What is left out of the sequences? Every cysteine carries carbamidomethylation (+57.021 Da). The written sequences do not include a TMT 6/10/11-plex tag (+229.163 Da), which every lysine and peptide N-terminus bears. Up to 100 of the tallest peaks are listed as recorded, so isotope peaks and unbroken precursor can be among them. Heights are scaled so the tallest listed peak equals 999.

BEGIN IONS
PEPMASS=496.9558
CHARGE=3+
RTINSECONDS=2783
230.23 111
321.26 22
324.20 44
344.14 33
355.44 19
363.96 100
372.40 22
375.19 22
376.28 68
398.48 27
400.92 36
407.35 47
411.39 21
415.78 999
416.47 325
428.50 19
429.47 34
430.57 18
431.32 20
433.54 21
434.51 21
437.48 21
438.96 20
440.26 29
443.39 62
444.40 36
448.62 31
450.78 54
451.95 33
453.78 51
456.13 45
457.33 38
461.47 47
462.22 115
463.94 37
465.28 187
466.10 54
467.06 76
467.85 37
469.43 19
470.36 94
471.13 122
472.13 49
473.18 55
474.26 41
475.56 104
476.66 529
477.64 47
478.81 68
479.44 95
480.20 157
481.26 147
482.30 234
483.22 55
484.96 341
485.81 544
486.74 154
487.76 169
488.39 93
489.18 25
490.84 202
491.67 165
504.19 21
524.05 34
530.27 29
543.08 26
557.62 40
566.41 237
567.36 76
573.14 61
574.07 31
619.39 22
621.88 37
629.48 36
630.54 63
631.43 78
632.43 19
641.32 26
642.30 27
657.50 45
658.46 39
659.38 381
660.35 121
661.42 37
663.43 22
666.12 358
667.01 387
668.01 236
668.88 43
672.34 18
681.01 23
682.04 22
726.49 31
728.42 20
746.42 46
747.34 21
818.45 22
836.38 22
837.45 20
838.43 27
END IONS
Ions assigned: 376.28 (y1 +K), 415.78 (y5²⁺), 480.20 (y6²⁺ +E), 344.14 (b1 +N), 443.39 (b2 +V), 530.27 (b3 +S), 659.38 (b4 +E), 746.42 (b5 +S), 479.44 (b7²⁺ +PN), 470.36 (b7-H2O²⁺), 660.35 (b4 iso1), 747.34 (b5 iso1)
Putative IDs: {"NVSESPNRK": "99%"}
Formula: C57[13C]8H111N17[15N]2O20
Calculated monoisotopic mass: 1487.8462 Da
Bond coverage: 7 of 8
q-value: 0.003
Protein: Peptidyl-prolyl cis-trans isomerase G (PPIG, Q13427)
Protein positions: 411-419
Protein's organism: Homo sapiens
Measured neutral mass: 1487.846 Da
Residues whose order the peaks leave open: P6-N7

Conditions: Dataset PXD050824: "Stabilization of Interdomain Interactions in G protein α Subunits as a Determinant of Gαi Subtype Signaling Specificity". In terms of species, the sample is from Homo sapiens. The protease here was trypsin. MS/MS on Orbitrap Fusion, fragmentation by CID. Fragment tolerance: 0.5 m/z.